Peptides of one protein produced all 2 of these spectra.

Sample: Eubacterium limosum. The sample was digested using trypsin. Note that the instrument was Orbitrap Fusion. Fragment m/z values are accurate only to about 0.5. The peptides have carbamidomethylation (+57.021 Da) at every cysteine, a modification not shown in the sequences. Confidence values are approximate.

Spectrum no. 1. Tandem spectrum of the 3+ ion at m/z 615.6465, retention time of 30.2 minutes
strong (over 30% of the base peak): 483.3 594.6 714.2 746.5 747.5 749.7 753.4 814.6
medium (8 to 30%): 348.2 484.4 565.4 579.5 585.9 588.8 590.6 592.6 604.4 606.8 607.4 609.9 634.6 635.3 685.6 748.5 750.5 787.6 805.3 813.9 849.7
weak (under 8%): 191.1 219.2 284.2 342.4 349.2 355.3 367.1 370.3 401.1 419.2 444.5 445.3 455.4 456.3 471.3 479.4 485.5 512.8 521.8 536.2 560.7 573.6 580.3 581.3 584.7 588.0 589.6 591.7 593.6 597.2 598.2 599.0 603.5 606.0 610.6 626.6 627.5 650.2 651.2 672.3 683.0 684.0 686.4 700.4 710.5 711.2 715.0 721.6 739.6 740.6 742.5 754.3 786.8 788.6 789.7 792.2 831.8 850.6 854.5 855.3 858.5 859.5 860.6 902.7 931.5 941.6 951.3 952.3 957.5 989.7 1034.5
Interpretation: M(+15.99)AEAGADILVAHMGLTTK - 99%
Ion assignments: 219.2 b(2), 348.2 b(3), 419.2 b(4), 592.6 y(11)^2+, 609.9 precursor-H2O^3+, 685.6 y(13)^2+, 714.2 y(14)^2+, 749.7 y(15)^2+, 787.6 y(7), 788.6 y(7) M+1, 813.9 y(16)^2+, 849.7 y(17)^2+ or b(17)^2+, 858.5 y(8), 957.5 y(9)

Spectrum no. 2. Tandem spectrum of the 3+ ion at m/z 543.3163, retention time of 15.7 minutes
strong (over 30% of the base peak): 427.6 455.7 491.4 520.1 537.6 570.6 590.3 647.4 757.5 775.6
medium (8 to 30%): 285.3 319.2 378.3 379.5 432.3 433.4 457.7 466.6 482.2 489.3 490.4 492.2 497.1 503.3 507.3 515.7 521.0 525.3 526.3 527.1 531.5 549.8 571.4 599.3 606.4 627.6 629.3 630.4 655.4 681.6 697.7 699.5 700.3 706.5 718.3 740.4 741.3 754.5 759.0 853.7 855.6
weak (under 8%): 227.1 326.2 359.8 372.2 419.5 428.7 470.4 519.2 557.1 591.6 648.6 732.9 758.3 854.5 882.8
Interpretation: AKGDILVGVGAGTGITAK - 99%
Ion assignments: 319.2 y(3), 359.8 y(8)^2+, 372.2 b(4), 427.6 b(9)^2+, 432.3 y(4), 455.7 b(10)^2+, 466.6 y(11)^2+, 489.3 y(5), 491.4 b(11)^2+, 515.7 y(12)^2+, 520.1 b(12)^2+, 537.6 precursor-H2O^3+, 570.6 b(13)^2+, 590.3 y(6), 647.4 y(7), 655.4 b(15)^2+, 718.3 y(8), 754.5 b(8), 775.6 y(9)

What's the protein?
Phosphoenolpyruvate hydrolase family protein (B2M23_05605, A0AAC9QSX3).

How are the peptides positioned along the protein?
AKGDILVGVGAGTGITAK (18-35), MAEAGADILVAHMGLTTK (172-189).

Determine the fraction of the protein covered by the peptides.
The protein has 276 residues and they cover 36 of them (13%).